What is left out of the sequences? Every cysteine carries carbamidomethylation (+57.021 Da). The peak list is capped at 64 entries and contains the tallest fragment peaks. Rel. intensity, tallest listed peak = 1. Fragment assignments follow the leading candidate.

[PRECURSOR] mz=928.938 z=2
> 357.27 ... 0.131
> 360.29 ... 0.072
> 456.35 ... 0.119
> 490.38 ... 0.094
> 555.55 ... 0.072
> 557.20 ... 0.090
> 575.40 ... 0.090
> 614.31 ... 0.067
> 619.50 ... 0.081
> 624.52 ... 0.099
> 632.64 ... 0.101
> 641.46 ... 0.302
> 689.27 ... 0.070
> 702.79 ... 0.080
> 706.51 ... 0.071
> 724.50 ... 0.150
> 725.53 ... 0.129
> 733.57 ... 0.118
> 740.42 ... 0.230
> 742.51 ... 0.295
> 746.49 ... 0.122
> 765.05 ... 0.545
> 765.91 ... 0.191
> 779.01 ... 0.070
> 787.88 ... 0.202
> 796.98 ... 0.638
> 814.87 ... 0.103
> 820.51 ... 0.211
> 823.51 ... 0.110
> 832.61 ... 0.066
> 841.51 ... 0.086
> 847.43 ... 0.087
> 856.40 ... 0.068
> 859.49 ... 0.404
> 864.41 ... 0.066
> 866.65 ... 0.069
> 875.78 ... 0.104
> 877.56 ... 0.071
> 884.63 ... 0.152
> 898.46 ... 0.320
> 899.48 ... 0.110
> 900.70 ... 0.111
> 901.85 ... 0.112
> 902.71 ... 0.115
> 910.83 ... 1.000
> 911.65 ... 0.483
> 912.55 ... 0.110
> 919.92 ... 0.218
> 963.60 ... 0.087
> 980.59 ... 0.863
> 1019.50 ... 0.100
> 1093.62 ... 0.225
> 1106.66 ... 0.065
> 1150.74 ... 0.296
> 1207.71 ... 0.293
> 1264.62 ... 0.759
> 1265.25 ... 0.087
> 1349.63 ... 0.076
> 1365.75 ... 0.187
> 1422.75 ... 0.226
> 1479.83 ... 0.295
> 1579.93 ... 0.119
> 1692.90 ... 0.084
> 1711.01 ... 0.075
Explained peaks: 490.38 [y4]; 619.50 [y5 +E]; 733.57 [y6 +N]; 820.51 [y7 +S]; 980.59 [y8 +C]; 1093.62 [y9 +I]; 1150.74 [y10 +G]; 1207.71 [y11 +G]; 1264.62 [y12 +G]; 1365.75 [y13 +T]; 1422.75 [y14 +G]; 1479.83 [y15 +G]; 740.42 [y15++]; 796.98 [y16++ +L]; 847.43 [y17++ +T]; 877.56 [b10]; 1711.01 [b17]; 963.60 [y8-NH3]; 360.29 [b3-H2O]; 575.40 [b6-H2O]; 746.49 [b9-H2O]; 859.49 [b10-H2O]; 1019.50 [b11-H2O]; 1106.66 [b12-H2O]; 1349.63 [b14-H2O]; 1692.90 [b17-H2O]; 919.92 [p-H2O++]
Plausible peptides:
1. YTLGGTGGGICSNETELK | 99%
PTMs: only the fixed ones | Chemical formula: C77H125N21O30S | Explained intensity: 50% | Bonds covered: 15 of 17 | Organism: Bacillus subtilis | Neutral mass: 1855.861 Da | Termini: one end was not made by the enzyme | Residues the ladder does not order: T15-L17

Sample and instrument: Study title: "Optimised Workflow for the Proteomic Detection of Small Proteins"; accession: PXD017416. The sample under study is from Bacillus subtilis subsp. subtilis str. 168. Digestion: trypsin. Fragmentation type: CID. Expect fragment mass errors of up to 0.5 m/z.